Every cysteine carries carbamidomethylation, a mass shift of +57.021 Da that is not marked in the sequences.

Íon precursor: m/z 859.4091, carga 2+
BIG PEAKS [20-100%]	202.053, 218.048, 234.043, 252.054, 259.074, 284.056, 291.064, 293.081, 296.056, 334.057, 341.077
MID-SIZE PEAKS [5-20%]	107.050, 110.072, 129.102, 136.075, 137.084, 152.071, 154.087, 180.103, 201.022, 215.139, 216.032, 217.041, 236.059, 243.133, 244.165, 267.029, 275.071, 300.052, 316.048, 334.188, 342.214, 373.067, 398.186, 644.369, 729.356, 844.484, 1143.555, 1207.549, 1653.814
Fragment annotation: {"immonium H": 110.072, "y1-H2O": 129.102, "y2": 244.165, "b3-CH4SO": 334.188, "b3": 398.186, "y13++": 729.356, "y11-CH4SO": 1143.555, "y11": 1207.549}
Match: LM(+15.99)HLADTIEEGTM(+15.99)PK [highly likely]
Share of listed intensity explained: 10%; Protein match: Guanine nucleotide-binding protein (G protein), alpha transducing activity polypeptide 1 (gnat1, Q90WX6); Location: 103-117; Observed mass: 1716.804 Da

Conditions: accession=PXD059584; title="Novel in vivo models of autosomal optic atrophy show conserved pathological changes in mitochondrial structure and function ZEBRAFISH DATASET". The sample is from Danio rerio. Proteolytic enzyme: trypsin. The peptides were measured on Q Exactive. Fragment peaks have been charge-reduced to 1+ wherever their charge could be determined.